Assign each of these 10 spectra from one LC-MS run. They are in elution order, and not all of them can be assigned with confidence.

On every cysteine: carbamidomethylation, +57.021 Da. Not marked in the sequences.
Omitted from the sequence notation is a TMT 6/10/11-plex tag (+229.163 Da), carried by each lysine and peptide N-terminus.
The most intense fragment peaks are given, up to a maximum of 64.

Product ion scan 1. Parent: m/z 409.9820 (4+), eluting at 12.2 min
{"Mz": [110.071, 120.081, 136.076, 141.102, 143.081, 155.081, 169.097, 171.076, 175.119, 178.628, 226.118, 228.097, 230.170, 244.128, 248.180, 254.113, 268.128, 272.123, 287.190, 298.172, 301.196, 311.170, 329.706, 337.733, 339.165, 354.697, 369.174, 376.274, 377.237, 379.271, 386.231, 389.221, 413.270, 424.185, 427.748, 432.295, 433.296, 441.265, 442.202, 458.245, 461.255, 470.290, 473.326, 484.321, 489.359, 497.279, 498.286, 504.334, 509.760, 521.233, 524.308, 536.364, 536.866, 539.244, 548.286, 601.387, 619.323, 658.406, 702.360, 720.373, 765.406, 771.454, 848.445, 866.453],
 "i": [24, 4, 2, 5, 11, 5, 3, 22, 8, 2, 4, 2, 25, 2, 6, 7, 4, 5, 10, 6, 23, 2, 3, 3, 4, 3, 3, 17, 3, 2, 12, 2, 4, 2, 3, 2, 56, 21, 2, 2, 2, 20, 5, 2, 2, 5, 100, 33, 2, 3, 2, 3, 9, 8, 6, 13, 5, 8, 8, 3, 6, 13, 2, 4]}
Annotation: 376.27 (y1 +K) | 433.30 (y2 +G) | 504.33 (y3 +A) | 601.39 (y4 +P) | 301.20 (y4^2+) | 658.41 (y5 +G) | 329.71 (y5^2+) | 771.45 (y6 +P[+15.9949]) | 386.23 (y6^2+) | 287.19 (b1 +G) | 441.27 (b3 +PG) | 498.29 (b4 +G) | 765.41 (b7 +PP[+15.9949]G) | 866.45 (b8 +T) | 427.75 (y7-H2O^2+) | 848.45 (b8-H2O) | 413.27 (a3) | 470.29 (a4) | 141.10 (int PA-CO) | 143.08 (int P[+15.9949]G-CO) | 155.08 (int PG) | 169.10 (int PA) | 171.08 (int P[+15.9949]G) | 226.12 (int GPA) | 254.11 (int P[+15.9949]GT-H2O) | 268.13 (int GPP[+15.9949]) | 272.12 (int P[+15.9949]GT) | 339.17 (int P[+15.9949]GPA) | 369.17 (int PP[+15.9949]GT) | 539.24 (int PP[+15.9949]GTP[+15.9949]G) | 230.17 (tag ion)
Interpretation: GPGGPP[+15.9949]GTP[+15.9949]GPAGK (0.75)

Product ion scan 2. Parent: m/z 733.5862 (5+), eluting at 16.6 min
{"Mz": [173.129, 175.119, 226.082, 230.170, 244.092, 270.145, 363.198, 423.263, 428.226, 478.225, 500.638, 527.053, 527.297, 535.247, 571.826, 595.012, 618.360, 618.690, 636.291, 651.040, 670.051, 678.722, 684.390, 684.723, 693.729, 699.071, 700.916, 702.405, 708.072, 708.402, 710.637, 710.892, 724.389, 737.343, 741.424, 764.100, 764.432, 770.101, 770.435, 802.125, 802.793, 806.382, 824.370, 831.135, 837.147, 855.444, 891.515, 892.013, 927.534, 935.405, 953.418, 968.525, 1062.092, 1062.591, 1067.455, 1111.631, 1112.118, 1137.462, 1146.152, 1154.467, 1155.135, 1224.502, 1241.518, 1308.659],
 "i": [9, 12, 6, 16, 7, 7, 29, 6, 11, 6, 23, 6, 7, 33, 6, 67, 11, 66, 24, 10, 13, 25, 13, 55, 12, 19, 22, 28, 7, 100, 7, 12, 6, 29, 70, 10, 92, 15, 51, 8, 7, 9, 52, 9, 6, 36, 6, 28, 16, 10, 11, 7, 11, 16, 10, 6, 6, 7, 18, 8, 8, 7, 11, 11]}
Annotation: 175.12 (y1 +R) | 363.20 (y3 +TS) | 478.23 (y4 +D) | 535.25 (y5 +G) | 636.29 (y6 +T) | 737.34 (y7 +T) | 824.37 (y8 +S) | 953.42 (y9 +E) | 1067.46 (y10 +N) | 1241.52 (y12 +SS) | 806.38 (y16^2+) | 423.26 (b3^2+ +EEK) | 571.83 (b6^2+ +PAE) | 500.64 (b7^3+ +K) | 892.01 (b10^2+ +PAD) | 595.01 (b10^3+) | 927.53 (b11^2+ +A) | 618.69 (b11^3+) | 651.04 (b12^3+ +P) | 684.72 (b13^3+ +T) | 1062.09 (b14^2+ +A) | 708.40 (b14^3+) | 1111.63 (b15^2+ +V) | 741.42 (b15^3+) | 1155.14 (b16^2+ +S) | 770.44 (b16^3+) | 837.15 (b18^3+ +LS) | 935.41 (y9-H2O) | 1137.46 (y11-NH3) | 1224.50 (y12-NH3) | 1146.15 (b16-H2O^2+) | 226.08 (int NE-H2O) | 244.09 (int NE) | 270.15 (int APT) | 230.17 (tag ion) | 1062.59 (b14^2+ M+1)
Interpretation: EEKPAEKPADAPTAVSLSSNESTTGDTSR selected as M+1 (0.99)
Calculated mass: 3661.8891 Da

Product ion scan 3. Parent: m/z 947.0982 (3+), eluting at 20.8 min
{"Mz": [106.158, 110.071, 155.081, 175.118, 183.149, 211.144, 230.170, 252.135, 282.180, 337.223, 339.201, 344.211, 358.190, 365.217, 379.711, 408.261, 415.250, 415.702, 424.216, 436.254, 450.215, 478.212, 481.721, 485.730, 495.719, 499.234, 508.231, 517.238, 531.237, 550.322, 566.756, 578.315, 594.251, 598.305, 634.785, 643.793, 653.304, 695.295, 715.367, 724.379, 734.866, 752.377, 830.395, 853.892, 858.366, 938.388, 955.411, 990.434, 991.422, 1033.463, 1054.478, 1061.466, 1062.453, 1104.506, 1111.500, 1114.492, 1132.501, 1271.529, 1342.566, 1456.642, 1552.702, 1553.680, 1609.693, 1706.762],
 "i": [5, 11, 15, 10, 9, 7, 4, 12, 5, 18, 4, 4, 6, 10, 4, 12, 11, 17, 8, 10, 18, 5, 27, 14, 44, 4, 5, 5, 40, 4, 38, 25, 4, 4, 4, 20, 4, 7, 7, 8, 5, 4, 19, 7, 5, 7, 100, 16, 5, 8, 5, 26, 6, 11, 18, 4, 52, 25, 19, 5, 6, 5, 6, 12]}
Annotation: 175.12 (y1 +R) | 594.25 (y4 +CCV) | 695.30 (y5 +T) | 858.37 (y6 +Y) | 955.41 (y7 +P) | 478.21 (y7^2+) | 1054.48 (y8 +V) | 1111.50 (y9 +G) | 1271.53 (y10 +C) | 1342.57 (y11 +A) | 1552.70 (y13 +PL) | 1706.76 (y15 +PG) | 853.89 (y15^2+) | 1062.45 (y19^2+) | 344.21 (b1 +N) | 415.25 (b2 +A) | 578.32 (b3 +Y) | 715.37 (b4 +H) | 358.19 (b4^2+) | 830.40 (b5 +D) | 415.70 (b5^2+) | 990.43 (b6 +C) | 495.72 (b6^2+) | 1061.47 (b7 +A) | 531.24 (b7^2+) | 1132.50 (b8 +A) | 566.76 (b8^2+) | 643.79 (b10^2+ +PG) | 938.39 (y7-NH3) | 1114.49 (b8-H2O) | 634.79 (b10-H2O^2+) | 550.32 (a3) | 1033.46 (a7) | 1104.51 (a8) | 155.08 (int PG) | 183.15 (int PL-CO) | 211.14 (int PL) | 252.14 (int PGP) | 282.18 (int PLA) | 339.20 (int GPLA) | 365.22 (int PGPL) | 436.25 (int PGPLA) | 499.23 (int PLACG) | 598.31 (int PLACGV) | 110.07 (Imm-H) | 230.17 (tag ion)
Interpretation: NAYHDCAAPGPLACGVPYTCCVR selected as M+1 (0.99)
Calculated mass: 2837.2709 Da

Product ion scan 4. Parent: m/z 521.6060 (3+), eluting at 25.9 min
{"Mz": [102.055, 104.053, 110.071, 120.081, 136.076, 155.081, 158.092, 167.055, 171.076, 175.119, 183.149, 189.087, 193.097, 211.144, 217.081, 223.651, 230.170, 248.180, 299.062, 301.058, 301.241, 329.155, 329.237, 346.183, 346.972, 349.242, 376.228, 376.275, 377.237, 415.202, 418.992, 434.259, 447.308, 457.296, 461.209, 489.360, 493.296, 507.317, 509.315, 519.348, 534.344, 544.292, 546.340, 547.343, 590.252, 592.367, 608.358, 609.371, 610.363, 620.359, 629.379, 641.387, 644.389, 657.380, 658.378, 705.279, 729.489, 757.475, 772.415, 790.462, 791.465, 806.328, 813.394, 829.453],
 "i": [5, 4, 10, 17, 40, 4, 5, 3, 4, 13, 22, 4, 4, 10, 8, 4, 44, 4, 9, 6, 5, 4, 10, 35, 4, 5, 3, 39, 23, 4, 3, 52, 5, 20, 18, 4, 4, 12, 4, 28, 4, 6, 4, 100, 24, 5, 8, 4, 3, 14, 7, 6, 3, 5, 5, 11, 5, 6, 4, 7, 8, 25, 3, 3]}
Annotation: 175.12 (y1 +R) | 346.18 (y3 +GN) | 461.21 (y4 +N[+0.9840]) | 590.25 (y5 +E) | 705.28 (y6 +D) | 806.33 (y7 +T) | 377.24 (b1 +F) | 434.26 (b2 +G) | 547.34 (b3 +I) | 757.48 (b5 +PI) | 158.09 (y1-NH3) | 329.16 (y3-NH3) | 349.24 (a1) | 519.35 (a3) | 729.49 (a5) | 183.15 (int IP-CO) | 189.09 (int TD-CO) | 211.14 (int IP) | 217.08 (int TD) | 102.06 (Imm-E) | 120.08 (Imm-F) | 230.17 (tag ion)
Interpretation: FGIPITDEN[+0.9840]GNR (0.99)
Calculated mass: 1561.7939 Da; Precursor error: +1.4 ppm

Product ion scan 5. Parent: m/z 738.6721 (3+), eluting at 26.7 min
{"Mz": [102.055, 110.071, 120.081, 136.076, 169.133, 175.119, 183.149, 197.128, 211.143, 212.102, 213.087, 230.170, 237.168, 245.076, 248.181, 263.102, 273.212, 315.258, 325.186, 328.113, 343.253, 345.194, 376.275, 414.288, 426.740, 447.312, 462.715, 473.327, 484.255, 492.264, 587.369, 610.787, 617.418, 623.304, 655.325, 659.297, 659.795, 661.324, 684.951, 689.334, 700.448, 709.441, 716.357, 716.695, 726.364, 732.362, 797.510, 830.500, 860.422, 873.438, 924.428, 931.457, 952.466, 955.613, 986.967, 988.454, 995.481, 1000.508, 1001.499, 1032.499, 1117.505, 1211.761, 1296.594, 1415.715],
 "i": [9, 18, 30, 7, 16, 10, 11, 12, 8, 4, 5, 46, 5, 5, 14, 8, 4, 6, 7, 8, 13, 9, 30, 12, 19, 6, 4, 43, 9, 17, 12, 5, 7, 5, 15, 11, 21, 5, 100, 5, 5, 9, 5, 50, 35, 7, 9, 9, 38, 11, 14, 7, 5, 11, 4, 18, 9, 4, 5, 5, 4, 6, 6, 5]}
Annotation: 175.12 (y1 +R) | 924.43 (y7) | 462.72 (y7^2+) | 995.48 (y8 +A) | 492.26 (b2 +FD) | 655.33 (b3 +Y) | 726.36 (b4 +A) | 873.44 (b5 +F) | 988.45 (b6 +D) | 1117.51 (b7 +E) | 860.42 (y7-CH4SO) | 931.46 (y8-CH4SO) | 102.06 (Imm-E) | 120.08 (Imm-F) | 136.08 (Imm-Y) | 230.17 (tag ion)
Interpretation: FDYAFDETAPNEM[+15.9949]VYR selected as M+1 (0.95)
Calculated mass: 2211.9986 Da

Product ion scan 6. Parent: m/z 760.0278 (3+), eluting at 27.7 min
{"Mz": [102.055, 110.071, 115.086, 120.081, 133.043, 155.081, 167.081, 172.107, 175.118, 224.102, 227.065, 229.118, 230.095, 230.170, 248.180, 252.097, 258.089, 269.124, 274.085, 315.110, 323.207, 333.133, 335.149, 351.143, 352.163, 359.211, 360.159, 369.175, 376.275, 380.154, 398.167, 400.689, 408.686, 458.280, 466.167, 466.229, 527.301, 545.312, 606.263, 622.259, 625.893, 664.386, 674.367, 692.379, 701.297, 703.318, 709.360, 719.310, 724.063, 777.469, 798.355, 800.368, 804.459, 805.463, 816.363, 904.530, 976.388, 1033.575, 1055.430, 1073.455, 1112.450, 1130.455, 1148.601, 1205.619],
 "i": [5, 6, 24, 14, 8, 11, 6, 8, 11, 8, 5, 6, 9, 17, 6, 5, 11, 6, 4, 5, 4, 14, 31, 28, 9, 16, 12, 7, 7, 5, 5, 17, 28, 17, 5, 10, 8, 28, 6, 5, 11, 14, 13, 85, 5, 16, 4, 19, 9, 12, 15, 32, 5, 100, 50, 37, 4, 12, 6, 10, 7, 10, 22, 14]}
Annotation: 175.12 (y1 +R) | 335.15 (y2 +C) | 606.26 (y5 +GVD) | 719.31 (y6 +P[+15.9949]) | 360.16 (y6^2+) | 816.36 (y7 +P) | 408.69 (y7^2+) | 976.39 (y8 +C) | 1073.46 (y9 +P) | 359.21 (b1 +E) | 458.28 (b2 +V) | 545.31 (b3 +S) | 692.38 (b4 +F) | 805.46 (b5 +L) | 904.53 (b6 +V) | 1033.58 (b7 +E) | 1148.60 (b8 +D) | 1205.62 (b9 +G) | 701.30 (y6-H2O) | 798.36 (y7-H2O) | 1055.43 (y9-H2O) | 1112.45 (y10-H2O) | 527.30 (b3-H2O) | 674.37 (b4-H2O) | 664.39 (a4) | 777.47 (a5) | 155.08 (int GP) | 229.12 (int VE) | 230.10 (int PC-CO) | 258.09 (int PC) | 315.11 (int GPC) | 102.06 (Imm-E) | 120.08 (Imm-F) | 133.04 (Imm-C(cam)) | 230.17 (tag ion)
Interpretation: EVSFLVEDGPCPP[+15.9949]GVDCR (0.55)

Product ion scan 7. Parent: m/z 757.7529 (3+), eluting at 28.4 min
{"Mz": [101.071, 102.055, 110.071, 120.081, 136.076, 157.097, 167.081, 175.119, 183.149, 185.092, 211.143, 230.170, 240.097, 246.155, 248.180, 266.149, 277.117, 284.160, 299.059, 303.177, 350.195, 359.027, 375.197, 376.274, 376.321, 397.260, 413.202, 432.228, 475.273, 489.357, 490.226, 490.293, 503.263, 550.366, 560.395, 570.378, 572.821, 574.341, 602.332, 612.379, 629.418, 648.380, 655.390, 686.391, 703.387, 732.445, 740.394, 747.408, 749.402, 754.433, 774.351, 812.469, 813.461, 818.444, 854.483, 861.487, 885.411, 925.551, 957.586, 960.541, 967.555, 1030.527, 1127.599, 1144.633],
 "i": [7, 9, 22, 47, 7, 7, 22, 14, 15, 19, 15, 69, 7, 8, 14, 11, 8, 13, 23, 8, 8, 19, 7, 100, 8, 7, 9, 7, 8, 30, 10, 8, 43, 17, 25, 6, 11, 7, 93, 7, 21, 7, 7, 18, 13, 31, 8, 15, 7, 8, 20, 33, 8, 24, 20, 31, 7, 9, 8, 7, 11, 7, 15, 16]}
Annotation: 376.27 (y1 +K) | 489.36 (y2 +I) | 560.40 (y3 +A) | 732.45 (y5 +GD) | 861.49 (y6 +E) | 1144.63 (y9 +PSV) | 572.82 (y9^2+) | 432.23 (b2 +DS) | 503.26 (b3 +A) | 602.33 (b4 +V) | 812.47 (b6 +PL) | 925.55 (b7 +L) | 1127.60 (b9 +N[+0.9840]S) | 475.27 (a3) | 574.34 (a4) | 157.10 (int SP-CO) | 167.08 (int SP-H2O) | 183.15 (int PL-CO) | 185.09 (int SP) | 211.14 (int PL) | 266.15 (int PSV-H2O) | 284.16 (int PSV) | 413.20 (int LN[+0.9840]SP) | 102.06 (Imm-E) | 230.17 (tag ion)
Interpretation: DSAVPLLN[+0.9840]SPSVEGDAIK (0.90)
Calculated mass: 2270.2411 Da; Precursor error: -1.9 ppm

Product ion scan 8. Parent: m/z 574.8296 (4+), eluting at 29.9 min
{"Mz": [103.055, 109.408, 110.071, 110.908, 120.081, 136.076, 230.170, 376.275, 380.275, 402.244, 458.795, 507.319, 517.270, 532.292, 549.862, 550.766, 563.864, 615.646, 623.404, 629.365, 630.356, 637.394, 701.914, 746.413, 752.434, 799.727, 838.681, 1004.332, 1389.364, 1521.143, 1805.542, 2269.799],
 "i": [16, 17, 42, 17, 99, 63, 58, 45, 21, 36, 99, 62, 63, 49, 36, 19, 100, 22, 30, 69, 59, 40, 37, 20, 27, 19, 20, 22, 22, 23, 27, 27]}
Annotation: 402.24 (y3 +NLR) | 517.27 (y4 +N[+0.9840]) | 630.36 (y5 +I) | 458.80 (b4^2+) | 507.32 (b5^2+ +P) | 563.86 (b6^2+ +L) | 637.39 (b7^2+ +F) | 701.91 (b8^2+ +E) | 752.43 (b9^2+ +T) | 120.08 (Imm-F) | 136.08 (Imm-Y) | 230.17 (tag ion)
Interpretation: KSLEPLFETYIN[+0.9840]NLR (0.90)
Calculated mass: 2295.2880 Da; Precursor error: +0.6 ppm

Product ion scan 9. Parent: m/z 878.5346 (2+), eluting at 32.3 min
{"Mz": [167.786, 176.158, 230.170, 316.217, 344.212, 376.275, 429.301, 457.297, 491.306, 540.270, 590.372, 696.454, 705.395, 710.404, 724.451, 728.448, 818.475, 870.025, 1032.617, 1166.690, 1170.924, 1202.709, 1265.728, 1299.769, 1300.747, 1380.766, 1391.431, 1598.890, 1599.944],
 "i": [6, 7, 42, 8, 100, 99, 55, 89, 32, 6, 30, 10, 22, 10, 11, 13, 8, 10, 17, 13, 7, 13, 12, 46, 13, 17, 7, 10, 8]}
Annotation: 376.28 (y1 +K) | 491.31 (y2 +N[+0.9840]) | 590.37 (y3 +V) | 705.40 (y4 +D) | 818.48 (y5 +L) | 1032.62 (y7 +TL) | 1202.71 (y9 +GI) | 1299.77 (y10 +P) | 344.21 (b1 +N) | 457.30 (b2 +I) | 724.45 (b5 +PGI) | 1166.69 (b9) | 1380.77 (b11 +VN[+0.9840]) | 316.22 (a1) | 429.30 (a2) | 696.45 (a5) | 870.03 (p-NH3^2+) | 230.17 (tag ion)
Interpretation: NIPGITLLDVN[+0.9840]K (0.99)
Calculated mass: 1755.0548 Da; Precursor error: -0.1 ppm

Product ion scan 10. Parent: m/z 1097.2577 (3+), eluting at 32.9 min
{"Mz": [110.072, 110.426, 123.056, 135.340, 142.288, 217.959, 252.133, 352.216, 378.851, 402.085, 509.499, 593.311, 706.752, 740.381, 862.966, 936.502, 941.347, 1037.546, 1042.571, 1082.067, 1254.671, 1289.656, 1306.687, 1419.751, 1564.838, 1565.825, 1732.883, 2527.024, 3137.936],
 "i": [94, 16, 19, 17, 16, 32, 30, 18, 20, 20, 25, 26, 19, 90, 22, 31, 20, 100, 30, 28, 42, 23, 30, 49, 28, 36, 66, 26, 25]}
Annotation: 1042.57 (y9) | 1254.67 (y11 +PD) | 1564.84 (y14 +PVN) | 593.31 (b3 +ESF) | 740.38 (b4 +F) | 936.50 (b6 +PV) | 1037.55 (b7 +T) | 1306.69 (b10 +PAT) | 1419.75 (b11 +L) | 862.97 (b14^2+ +HPA) | 110.07 (Imm-H)
Interpretation: ESFFPVTPATLHPAPVNPDTVTPENLLR selected as M+1 (0.90)
Calculated mass: 3287.7393 Da

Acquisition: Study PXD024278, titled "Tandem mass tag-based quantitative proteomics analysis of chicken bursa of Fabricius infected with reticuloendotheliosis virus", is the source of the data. Sample organism: Gallus gallus. Conditions of this sample: strain: specific-pathogen-free chicken; material: bursa of Fabricius; fraction: 5. The digestion used trypsin. MS instrument: Q Exactive Plus | fragmentation: HCD.